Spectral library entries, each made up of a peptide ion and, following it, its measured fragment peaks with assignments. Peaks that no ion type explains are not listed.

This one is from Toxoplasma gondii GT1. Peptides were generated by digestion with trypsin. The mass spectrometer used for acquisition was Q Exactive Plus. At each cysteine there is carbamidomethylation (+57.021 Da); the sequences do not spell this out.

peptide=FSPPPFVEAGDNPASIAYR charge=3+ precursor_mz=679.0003
141.102 , 6 <internal PA-CO>
169.097 , 7 <internal PA>
173.129 , 7 <internal SI-CO>
175.119 , 38 <y1>
201.123 , 21 <internal SI>
207.113 , 28 <a2>
217.135 , 8 <internal PF-CO>
229.118 , 7 <internal VE>
245.126 , 8 <internal PF>
338.182 , 10 <y2>
342.181 , 7 <internal PPF>
389.216 , 52 <y7^2+>
409.220 , 44 <y3>
439.230 , 21 <internal PPPF>
522.306 , 12 <y4>
538.304 , 23 <internal PPPFV>
609.333 , 100 <y5>
667.345 , 12 <internal PPPFVE>
777.424 , 99 <y7>
852.417 , 13 <y16^2+>
891.467 , 13 <y8>
1063.519 , 12 <y10>
1134.541 , 7 <y11>
1263.612 , 7 <y12>
Estimated probability: 0.99